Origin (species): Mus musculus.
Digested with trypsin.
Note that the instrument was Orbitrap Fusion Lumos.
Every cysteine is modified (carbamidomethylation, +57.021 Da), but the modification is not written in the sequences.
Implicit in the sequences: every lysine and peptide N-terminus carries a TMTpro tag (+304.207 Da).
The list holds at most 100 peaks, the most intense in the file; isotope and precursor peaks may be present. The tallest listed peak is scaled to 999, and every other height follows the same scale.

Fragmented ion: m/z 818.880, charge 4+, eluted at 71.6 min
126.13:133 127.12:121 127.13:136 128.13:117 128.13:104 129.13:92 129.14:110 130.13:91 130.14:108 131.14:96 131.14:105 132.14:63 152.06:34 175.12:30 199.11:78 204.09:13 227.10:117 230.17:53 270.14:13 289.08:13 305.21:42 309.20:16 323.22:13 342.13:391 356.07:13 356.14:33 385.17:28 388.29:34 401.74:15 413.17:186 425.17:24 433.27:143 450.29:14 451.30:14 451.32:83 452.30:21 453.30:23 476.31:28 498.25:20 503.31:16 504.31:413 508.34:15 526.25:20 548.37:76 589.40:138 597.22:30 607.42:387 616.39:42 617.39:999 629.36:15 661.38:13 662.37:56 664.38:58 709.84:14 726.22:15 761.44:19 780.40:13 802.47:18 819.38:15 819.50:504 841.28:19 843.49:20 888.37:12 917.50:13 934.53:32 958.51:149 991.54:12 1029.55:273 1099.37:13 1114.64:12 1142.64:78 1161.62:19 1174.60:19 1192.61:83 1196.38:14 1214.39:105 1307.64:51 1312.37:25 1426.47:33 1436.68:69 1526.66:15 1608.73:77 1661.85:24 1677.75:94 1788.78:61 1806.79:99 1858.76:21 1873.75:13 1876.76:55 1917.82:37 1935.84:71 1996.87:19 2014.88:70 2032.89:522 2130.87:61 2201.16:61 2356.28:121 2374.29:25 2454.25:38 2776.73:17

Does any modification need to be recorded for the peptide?
Yes, modified as follows: phosphorylation on S12.

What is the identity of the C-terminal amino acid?
Arginine [R].

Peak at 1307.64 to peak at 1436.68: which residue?
The gap is 129.04, which matches glutamate (E), residue mass 129.04.

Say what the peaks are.
175.12 y1, 607.42 y2, 934.53 y5, 1192.61 y7, 1307.64 y8, 1436.68 y9, 1608.73 y11, 888.37 y12(2+), 2130.87 y15, 433.27 b1, 504.31 b2, 617.39 b3, 843.49 b5, 958.51 b6, 1029.55 b7, 1142.64 b8, 802.47 y4-NH3, 401.74 y4-NH3(2+), 917.50 y5-NH3, 1174.60 y7-H2O, 709.84 y9-H2O(2+), 1677.75 y12-H3PO4, 1806.79 y13-H3PO4, 1935.84 y14-H3PO4, 2032.89 y15-H3PO4, 476.31 a2, 589.40 a3, 1114.64 a8, 199.11 int. PE-CO, 227.10 int. PE, 342.13 int. PED, 356.14 int. PEE, 413.17 int. PEDA, 526.25 int. PEDAI, 305.21 tag ion, 126.13 reporter ion, 127.12 reporter ion, 127.13 reporter ion, 128.13 reporter ion, 128.13 reporter ion, 129.13 reporter ion, 129.14 reporter ion, 130.13 reporter ion, 130.14 reporter ion, 131.14 reporter ion, 131.14 reporter ion, 132.14 reporter ion

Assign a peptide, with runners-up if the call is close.
1. QAIPEDAIPEES[Phospho]GDEDEEDPDKR (prob. 0.99)